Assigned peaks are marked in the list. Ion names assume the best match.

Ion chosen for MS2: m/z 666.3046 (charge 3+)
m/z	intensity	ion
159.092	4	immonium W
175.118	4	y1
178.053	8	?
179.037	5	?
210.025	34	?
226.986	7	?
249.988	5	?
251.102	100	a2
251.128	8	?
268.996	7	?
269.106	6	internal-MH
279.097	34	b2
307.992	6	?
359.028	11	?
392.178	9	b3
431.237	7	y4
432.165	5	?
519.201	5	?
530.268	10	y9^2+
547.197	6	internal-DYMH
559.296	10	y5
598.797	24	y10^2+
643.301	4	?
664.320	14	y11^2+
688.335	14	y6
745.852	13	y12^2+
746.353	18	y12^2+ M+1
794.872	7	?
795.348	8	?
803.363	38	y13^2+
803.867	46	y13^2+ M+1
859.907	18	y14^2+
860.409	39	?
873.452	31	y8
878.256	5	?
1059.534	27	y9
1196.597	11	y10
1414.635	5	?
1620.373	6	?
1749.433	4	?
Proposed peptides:
  DYIDYMHWGKEQGQAR (99%)
Modifications: none | Molecular formula: C88H125N25O27S | Precursor error: +1.1 ppm | Backbone bonds with an ion: 11 of 15 | Residues the ladder does not order: D1-Y2, G9-K10, G13-A15

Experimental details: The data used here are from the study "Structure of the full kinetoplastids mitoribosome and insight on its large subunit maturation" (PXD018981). Species listed for the study: Leishmania tarentolae and Trypanosoma cruzi cruzi. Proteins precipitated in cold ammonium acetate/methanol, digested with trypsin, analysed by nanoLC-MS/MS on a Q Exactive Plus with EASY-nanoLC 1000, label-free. Proteolytic enzyme: trypsin.